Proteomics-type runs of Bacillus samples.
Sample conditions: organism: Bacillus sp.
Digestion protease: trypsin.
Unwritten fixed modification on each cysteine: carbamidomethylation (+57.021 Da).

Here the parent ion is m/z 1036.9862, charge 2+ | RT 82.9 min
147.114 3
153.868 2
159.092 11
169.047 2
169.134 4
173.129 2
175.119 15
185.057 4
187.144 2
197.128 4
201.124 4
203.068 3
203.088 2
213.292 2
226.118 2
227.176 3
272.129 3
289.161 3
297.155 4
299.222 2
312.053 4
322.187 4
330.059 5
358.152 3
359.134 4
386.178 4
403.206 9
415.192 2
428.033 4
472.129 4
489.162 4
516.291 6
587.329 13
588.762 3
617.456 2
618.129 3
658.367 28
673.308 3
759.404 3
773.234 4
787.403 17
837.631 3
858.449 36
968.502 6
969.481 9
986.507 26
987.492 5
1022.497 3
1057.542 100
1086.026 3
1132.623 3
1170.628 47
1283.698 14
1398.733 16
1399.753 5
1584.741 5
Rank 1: DDSNGWDLLAQAEAALNNR
Posterior probability: 0.98
Other contenders: -
Modified residues: none
Calculated mass: 2071.9559 Da
Precursor error: +0.9 ppm
Share of listed intensity explained: 80%
Cleavages seen: 14 of 18
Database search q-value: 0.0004
Neutral mass: 2071.958 Da
Residues whose order the peaks leave open: D1-G5
Assigned peaks: Imm-W 159.092, y1 175.119, a2 203.068, LL internal 227.176, y2 289.161, NGW internal 358.152, GWD internal 359.134, y3-NH3 386.178, y3 403.206, b5-NH3 472.129, b5 489.162, y4 516.291, y5 587.329, y6 658.367, b7-NH3 773.234, y7 787.403, y8 858.449, y9-H2O 968.502, y9-NH3 969.481, y9 986.507, y10 1057.542, y11 1170.628, y12 1283.698, y13 1398.733